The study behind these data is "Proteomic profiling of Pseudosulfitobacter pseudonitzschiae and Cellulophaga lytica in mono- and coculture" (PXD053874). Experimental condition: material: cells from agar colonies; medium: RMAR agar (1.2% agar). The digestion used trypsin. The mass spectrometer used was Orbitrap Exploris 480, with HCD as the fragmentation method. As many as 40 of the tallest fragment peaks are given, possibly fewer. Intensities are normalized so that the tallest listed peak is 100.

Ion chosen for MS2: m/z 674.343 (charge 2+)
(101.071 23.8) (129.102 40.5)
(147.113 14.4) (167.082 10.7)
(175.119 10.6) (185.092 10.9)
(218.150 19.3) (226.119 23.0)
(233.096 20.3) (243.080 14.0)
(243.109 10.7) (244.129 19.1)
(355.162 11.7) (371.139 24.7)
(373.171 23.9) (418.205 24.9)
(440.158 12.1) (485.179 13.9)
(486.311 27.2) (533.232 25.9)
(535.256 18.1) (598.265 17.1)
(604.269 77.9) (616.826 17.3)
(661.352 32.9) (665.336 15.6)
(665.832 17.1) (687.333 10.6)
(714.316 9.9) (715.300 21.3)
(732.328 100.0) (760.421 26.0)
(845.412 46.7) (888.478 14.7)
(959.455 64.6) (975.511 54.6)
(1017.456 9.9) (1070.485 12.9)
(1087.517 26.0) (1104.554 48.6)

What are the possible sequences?
DKESQVSNELAK
ID confidence: very high, 99%

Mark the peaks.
{"147.113": "y1", "218.150": "y2", "661.352": "y6", "760.421": "y7", "888.478": "y8", "975.511": "y9", "1104.554": "y10", "616.826": "y11++", "244.129": "b2", "373.171": "b3", "687.333": "b6", "1017.456": "b9", "129.102": "y1-H2O", "1087.517": "y10-NH3", "226.119": "b2-H2O", "355.162": "b3-H2O", "665.336": "prec-H2O++", "665.832": "prec-NH3++", "101.071": "imm. Q"}
Probable co-eluting peptide: EMQNLQADNER/2 at m/z 674.30, with y1 175.119, y3 418.205, y4 533.232, y5 604.269, y6 732.328, y7 845.412, y8 959.455